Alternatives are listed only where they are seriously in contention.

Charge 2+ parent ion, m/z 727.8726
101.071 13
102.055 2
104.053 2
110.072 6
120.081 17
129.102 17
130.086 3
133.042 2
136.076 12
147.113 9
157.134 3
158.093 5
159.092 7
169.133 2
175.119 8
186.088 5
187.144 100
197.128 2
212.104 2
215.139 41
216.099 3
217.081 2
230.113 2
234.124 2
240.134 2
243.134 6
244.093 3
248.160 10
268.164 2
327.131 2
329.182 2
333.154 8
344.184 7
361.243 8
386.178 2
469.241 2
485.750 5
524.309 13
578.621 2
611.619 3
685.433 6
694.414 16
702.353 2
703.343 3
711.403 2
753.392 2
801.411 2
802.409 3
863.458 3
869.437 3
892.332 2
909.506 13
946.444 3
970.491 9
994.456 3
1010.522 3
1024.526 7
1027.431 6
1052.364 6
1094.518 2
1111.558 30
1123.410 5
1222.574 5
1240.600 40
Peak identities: Q immonium (101.071) | E immonium (102.055) | y1-H2O (129.102) | y1-NH3 (130.086) | Y immonium (136.076) | y1 (147.113) | int. QG-CO (158.093) | int. QG (186.088) | a2 (187.144) | b2-H2O (197.128) | b2 (215.139) | int. SQ (216.099) | int. ES (217.081) | int. LE (243.134) | y2 (248.160) | b3 (344.184) | y3 (361.243) | y4 (524.309) | y6 (694.414) | y8 (909.506) | y9 (1024.526) | b10 (1094.518) | y10 (1111.558) | y11-H2O (1222.574) | y11 (1240.600)
Sequence: TLESDSQGLYLTK (99%)
Modifications: none; Chemical formula: C63H103N15O24; Calculated monoisotopic mass: 1453.7300 Da; Precursor error: +0.4 ppm; Matched intensity: 72%; Backbone bonds with an ion: 9 of 12; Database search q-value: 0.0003; From protein: Large ribosomal subunit protein mL37 (NEMVEDRAFT_v1g237130, A7SD45); Position in protein: 50-62; Observed mass: 1453.731 Da

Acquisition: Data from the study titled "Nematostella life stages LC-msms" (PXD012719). organism=Nematostella vectensis. Cleaved with trypsin. Measured on Q Exactive. The peak lists were processed by MaxQuant, which moves fragments of known charge to their 1+ m/z.